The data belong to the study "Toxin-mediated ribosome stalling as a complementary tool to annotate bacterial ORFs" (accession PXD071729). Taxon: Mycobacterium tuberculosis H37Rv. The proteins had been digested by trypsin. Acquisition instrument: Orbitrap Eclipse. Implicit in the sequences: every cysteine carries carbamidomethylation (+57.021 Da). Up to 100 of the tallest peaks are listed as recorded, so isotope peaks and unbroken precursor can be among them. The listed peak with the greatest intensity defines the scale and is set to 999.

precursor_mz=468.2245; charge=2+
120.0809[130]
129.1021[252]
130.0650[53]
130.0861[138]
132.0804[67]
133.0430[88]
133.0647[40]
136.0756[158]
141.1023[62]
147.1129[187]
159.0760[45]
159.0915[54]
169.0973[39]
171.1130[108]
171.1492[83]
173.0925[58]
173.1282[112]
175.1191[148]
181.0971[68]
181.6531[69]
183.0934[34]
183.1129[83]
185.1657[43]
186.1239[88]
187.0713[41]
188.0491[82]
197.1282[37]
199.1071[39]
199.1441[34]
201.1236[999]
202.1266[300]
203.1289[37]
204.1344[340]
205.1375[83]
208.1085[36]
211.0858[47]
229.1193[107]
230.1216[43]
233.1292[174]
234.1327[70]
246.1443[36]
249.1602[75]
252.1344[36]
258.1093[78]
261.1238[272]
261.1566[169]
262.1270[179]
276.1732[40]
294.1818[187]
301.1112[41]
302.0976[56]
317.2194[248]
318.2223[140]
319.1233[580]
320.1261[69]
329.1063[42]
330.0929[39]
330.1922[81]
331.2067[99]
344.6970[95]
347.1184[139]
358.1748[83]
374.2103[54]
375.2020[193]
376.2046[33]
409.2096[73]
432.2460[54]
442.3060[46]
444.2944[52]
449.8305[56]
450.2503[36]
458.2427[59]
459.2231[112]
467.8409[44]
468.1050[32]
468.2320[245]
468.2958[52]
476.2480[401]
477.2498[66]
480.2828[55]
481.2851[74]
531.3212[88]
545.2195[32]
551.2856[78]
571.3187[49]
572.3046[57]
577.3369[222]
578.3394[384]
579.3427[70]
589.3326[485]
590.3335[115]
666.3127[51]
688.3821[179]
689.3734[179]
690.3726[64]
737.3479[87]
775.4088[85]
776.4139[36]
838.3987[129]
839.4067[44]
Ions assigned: y1 +K = 147.1129 | y2 +G = 204.1344 | y3 +G = 261.1566 | y4 +N = 375.2020 | y5 +T = 476.2480 | y6 +I = 589.3326 | y7 +W = 775.4088 | b2 +CW = 347.1184 | y1-18 = 129.1021 | y1-17 = 130.0861 | y2-18 = 186.1239 | y4-17 = 358.1748 | y5-18 = 458.2427 | y6-18 = 571.3187 | y6-17 = 572.3046 | b2-18 = 329.1063 | a1 = 133.0430 | a2 = 319.1233 | precursor-18^2 = 459.2231 | immonium W = 159.0915 | y2 iso1 = 205.1375 | a2 iso1 = 320.1261 | y4 iso1 = 376.2046 | y5 iso1 = 477.2498 | y6 iso1 = 590.3335 | y7 iso1 = 776.4139
Peptide: CWITNGGK
Estimated confidence: near certain
Formula: C40H62N12O12S
Calculated mass: 934.4331 Da
Error: +1.5 ppm
Observed mass: 934.434 Da
Order not fixed by the main ion series: none